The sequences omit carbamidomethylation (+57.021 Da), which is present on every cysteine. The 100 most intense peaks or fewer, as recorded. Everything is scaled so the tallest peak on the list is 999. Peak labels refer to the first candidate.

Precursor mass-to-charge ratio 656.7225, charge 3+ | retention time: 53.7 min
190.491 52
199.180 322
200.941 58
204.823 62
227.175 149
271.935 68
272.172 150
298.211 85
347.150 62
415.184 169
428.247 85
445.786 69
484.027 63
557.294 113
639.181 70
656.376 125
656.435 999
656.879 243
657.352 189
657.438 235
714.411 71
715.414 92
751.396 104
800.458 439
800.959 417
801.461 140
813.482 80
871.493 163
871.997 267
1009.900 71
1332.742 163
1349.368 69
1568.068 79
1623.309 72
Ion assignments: 272.17 = y2; 714.41 = y6; 813.48 = y7; 1332.74 = y11; 800.46 = y14++; 871.49 = y16++; 227.18 = b2; 298.21 = b3; 199.18 = a2; 800.96 = y14++ M+1; 801.46 = y14++ M+2; 872.00 = y16++ M+1
Call: IIAAPGIYDKLVSLLEPR - 90%
Theoretical neutral mass: 1967.1455 Da | Explained intensity: 44% | From protein: aldehyde dehydrogenase (NAD(+)) (CTHT_0012800, G0S195) | Measured neutral mass: 1967.146 Da | Order taken from the database: P5-I7, Y8-L11, S13-E16, P17-R18

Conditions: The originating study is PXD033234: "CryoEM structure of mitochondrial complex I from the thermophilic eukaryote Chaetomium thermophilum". The analysed material came from Thermochaetoides thermophila. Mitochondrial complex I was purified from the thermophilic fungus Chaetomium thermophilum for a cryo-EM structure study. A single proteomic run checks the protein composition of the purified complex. Experimental condition: material: purified mitochondrial complex I. The digestion used trypsin. Data were collected with HCD fragmentation on Orbitrap Fusion Lumos.